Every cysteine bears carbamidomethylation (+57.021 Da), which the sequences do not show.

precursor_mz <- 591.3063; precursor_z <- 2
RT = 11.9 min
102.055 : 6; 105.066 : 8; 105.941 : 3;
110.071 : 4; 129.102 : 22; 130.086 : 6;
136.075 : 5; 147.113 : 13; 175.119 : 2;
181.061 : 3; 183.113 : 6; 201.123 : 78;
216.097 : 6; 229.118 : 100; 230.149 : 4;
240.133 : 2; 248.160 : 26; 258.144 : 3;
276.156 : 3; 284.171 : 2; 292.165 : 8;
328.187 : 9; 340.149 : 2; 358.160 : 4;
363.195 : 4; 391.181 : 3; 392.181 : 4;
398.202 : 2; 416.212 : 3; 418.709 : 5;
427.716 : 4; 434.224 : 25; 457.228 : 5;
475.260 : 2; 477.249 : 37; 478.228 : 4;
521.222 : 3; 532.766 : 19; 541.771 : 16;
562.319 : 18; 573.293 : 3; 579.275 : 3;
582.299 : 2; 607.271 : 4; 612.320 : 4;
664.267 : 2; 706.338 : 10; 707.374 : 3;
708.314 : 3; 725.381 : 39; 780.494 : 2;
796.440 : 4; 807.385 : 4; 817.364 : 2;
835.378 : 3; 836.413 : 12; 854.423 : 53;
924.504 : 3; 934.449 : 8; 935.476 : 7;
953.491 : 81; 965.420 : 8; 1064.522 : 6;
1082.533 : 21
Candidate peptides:
* VEKYEEKEK - 90%
Error: +0.4 ppm
Explained intensity: 57%
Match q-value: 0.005
From protein: Bridging integrator 3 (BIN3, Q9NQY0)
Position in protein: 142-150
Measured neutral mass: 1180.598 Da
Matched peaks: 229.12: b2, 953.49: y7, 201.12: a2, 477.25: y7^2+, 129.10: y1-18, 1082.53: y8, 532.77: y8-18^2+, 541.77: y8^2+, 147.11: y1, 292.17: int(KY), 935.48: y7-18, 1064.52: y8-18, 102.06: imm E, 130.09: y1-17, 136.08: imm Y, 807.39: y6-18, 276.16: y2, 258.14: y2-18, 582.30: precursor-18^2+

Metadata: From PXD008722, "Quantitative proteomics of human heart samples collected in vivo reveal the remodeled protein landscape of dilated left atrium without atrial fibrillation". Origin (species): Homo sapiens. Sample conditions: material: right atrium biopsy; clinical group: mitral valve regurgitation; fraction: 9. The sample was digested using trypsin. How were the spectra acquired? On Q Exactive, using HCD.